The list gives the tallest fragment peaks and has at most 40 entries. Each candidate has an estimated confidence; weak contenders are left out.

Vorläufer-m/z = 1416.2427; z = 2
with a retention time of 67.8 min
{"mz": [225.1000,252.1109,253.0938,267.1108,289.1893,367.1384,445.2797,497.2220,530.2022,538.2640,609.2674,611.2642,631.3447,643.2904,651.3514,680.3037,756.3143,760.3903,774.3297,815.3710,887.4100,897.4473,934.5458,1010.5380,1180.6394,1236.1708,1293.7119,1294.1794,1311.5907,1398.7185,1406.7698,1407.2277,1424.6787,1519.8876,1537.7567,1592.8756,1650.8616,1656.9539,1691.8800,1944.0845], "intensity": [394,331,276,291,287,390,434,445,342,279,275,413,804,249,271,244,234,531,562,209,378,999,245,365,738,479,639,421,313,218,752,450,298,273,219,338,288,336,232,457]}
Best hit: MLN(+0.98)HNYIGTEHILLGLIHEGEGVAAK as its M+1 isotope (0.85)
Modifications: deamidation on N3
Intensity explained: 76%
Backbone bonds with an ion: 16 of 25
Organism: Mycolicibacterium smegmatis
Neutral mass: 2830.471 Da (M+1 peak)
Residues whose order the peaks leave open: M1-N3, G8-E10, G15-L16, G20-E21, G22-V23, A24-K26
Peaks accounted for:
y9+: 897.4473
y7+: 631.3447
y12+: 1180.6394
y13+: 1293.7119
b6+: 774.3297
y8+: 760.3903
y23++: 1236.1708
y19+: 1944.0845
precursor-NH3++: 1407.2277
b4+: 497.2220
y5+: 445.2797
b5+: 611.2642
internal N(+0.98)H-CO: 225.1000
internal N(+0.98)HN: 367.1384
b7+: 887.4100
y10+: 1010.5380
internal N(+0.98)HNY: 530.2022
y16+: 1656.9539
internal HN: 252.1109
b11+: 1311.5907
b12+: 1424.6787
internal EH: 267.1108
b14+: 1650.8616
y3+: 289.1893
internal N(+0.98)H: 253.0938
y15+: 1519.8876
b6-H2O+: 756.3143
b13+: 1537.7567

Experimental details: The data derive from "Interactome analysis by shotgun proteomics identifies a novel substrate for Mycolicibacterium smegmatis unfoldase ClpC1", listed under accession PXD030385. The sample originates from Mycolicibacterium smegmatis MC2 155. Proteins were subjected to digestion with trypsin. Analysis was carried out on Q Exactive.